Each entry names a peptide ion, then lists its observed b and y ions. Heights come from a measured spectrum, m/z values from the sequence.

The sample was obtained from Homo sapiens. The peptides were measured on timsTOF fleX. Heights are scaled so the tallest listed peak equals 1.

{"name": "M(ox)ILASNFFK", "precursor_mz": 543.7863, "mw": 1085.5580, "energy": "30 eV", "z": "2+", "mz": [646.323, 713.362, 793.391, 826.446, 939.530], "RelativeIntensity": [0.367, 0.433, 1.000, 0.733, 0.833], "annotation": ["b6", "y6", "b7", "y7", "y8"]}

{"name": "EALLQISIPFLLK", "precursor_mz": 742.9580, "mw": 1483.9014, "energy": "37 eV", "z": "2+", "mz": [755.430, 817.518, 868.514, 930.602, 1058.661, 1112.635, 1171.745], "RelativeIntensity": [0.368, 0.193, 0.790, 1.000, 0.754, 0.228, 0.702], "annotation": ["b7", "y7", "b8", "y8", "y9", "b10", "y10"]}

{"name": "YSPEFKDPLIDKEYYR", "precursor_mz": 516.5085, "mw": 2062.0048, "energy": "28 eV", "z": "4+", "mz": [653.322, 656.333, 758.383, 858.436, 863.422, 873.410, 986.494, 1099.578], "RelativeIntensity": [0.633, 1.000, 0.714, 0.898, 0.837, 0.224, 0.979, 0.898], "annotation": ["b11 2+", "y10 2+", "y5", "y13 2+", "b14 2+", "y6", "y7", "y8"]}

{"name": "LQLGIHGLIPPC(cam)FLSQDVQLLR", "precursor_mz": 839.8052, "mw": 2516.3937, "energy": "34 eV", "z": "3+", "mz": [723.900, 743.441, 780.442, 832.504, 843.456, 871.500, 887.987, 945.501, 945.588, 958.532, 995.035, 997.038, 1059.064, 1071.616, 1082.091, 1115.606, 1138.633, 1139.693, 1172.148, 1202.662], "RelativeIntensity": [0.093, 0.190, 0.442, 0.302, 0.163, 0.043, 0.039, 0.329, 0.732, 1.000, 0.240, 0.209, 0.205, 0.248, 0.202, 0.221, 0.318, 0.174, 0.039, 0.194], "annotation": ["b13 2+", "y6", "b14 2+", "b8", "y14 2+", "y7", "b16 2+", "b17 2+", "b9", "y8", "b18 2+", "y17 2+", "b19 2+", "y9", "y19 2+", "b20 2+", "y20 2+", "b11", "b21 2+", "y21 2+"]}

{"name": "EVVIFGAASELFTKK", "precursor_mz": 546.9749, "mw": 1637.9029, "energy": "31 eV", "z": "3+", "mz": [645.361, 852.483, 923.520, 994.557, 1051.578, 1198.647], "RelativeIntensity": [0.381, 0.629, 0.309, 0.412, 1.000, 0.392], "annotation": ["b6", "y7", "y8", "y9", "y10", "y11"]}

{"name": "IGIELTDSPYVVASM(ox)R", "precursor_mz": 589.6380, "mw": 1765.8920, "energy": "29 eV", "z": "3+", "mz": [742.359, 829.430, 841.424, 926.483, 938.476, 1089.546], "RelativeIntensity": [1.000, 0.308, 0.359, 0.128, 0.346, 0.731], "annotation": ["y13 2+", "b8", "y7", "b9", "y8", "b10"]}

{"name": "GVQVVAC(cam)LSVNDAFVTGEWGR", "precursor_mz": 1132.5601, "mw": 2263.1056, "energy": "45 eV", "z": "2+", "mz": [827.444, 914.476, 951.468, 1013.545, 1022.505], "RelativeIntensity": [1.000, 0.224, 0.586, 0.983, 1.000], "annotation": ["b8", "b9", "y8", "b10", "y9"]}